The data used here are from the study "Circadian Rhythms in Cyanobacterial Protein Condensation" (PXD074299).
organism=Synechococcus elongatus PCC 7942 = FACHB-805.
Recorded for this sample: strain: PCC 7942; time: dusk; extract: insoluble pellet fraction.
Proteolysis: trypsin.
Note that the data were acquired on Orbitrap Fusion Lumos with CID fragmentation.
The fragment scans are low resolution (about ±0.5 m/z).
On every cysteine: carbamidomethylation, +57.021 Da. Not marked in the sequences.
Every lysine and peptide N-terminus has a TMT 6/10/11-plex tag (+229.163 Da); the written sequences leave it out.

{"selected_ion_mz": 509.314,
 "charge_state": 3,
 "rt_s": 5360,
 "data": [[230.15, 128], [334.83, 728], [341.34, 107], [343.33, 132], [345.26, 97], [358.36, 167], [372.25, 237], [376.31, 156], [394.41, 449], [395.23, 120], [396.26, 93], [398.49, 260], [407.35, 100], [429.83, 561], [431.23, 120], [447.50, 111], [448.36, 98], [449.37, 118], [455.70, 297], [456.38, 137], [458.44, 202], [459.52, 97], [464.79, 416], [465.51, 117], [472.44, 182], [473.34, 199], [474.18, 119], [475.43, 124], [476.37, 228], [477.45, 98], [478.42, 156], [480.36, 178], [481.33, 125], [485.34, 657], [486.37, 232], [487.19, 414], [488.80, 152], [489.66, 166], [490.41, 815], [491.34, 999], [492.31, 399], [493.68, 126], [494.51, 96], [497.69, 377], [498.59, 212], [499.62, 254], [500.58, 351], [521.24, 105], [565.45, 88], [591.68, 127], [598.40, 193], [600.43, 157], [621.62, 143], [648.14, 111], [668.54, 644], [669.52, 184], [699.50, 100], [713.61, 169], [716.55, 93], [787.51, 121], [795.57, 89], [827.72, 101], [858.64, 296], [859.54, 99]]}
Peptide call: PIFEAAPLIIGR
Est. probability: 75%
Close rivals: anything else (prob. 25%)
Measured neutral mass: 1524.920 Da
Ions assigned: 334.83: y6^2, 668.54: y6, 429.83: b6^2, 858.64: b6, 458.44: y4, 669.52: y6 isotope, 600.43: y11^2, 478.42: b7^2, 591.68: b9^2 or y11-H2O^2, 787.51: b5, 648.14: b10^2, 859.54: b6 isotope, 345.26: y3, 716.55: b4